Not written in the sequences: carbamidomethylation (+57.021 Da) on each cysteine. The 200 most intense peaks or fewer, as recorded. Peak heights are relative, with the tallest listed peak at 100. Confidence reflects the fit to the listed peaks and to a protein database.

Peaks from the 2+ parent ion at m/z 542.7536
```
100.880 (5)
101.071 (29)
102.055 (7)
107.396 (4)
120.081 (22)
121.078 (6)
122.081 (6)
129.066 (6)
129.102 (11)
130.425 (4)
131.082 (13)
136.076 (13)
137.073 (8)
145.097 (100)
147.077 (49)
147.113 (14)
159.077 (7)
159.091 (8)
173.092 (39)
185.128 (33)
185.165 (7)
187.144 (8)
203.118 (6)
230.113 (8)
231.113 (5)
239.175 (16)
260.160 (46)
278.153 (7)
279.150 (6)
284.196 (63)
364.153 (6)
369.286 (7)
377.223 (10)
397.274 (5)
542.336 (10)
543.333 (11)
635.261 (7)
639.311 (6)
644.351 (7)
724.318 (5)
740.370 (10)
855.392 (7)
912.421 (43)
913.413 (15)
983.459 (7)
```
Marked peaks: y1 +K 147.11; y2 +M 278.15; y3 +V 377.22; y5 +FD 639.31; y6 +T 740.37; y7 +D 855.39; y8 +G 912.42; y9 +A 983.46; b2 +TA 173.09; b3 +G 230.11; y1-H2O 129.10; a2 145.10; DTF internal 364.15; imm F 120.08
Candidates, best first: {"TAGDTFDVMK": 0.99}
Mods: none
Precursor mass error: +1.8 ppm
From protein: Rhodanese domain-containing protein (LOC112291749, A0A2K1JG14)
Protein's organism: Physcomitrium patens
Stretches of unproven order: F6-D7

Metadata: Biological source: Physcomitrium patens. Recorded for this sample: material: protonema; treatment: high light; time: 1 h; mixed genotypes: wild type background (plastid roGFP2 sensor line) and gr1 knockout. Proteolysis was carried out with trypsin. Acquired on Q Exactive with HCD.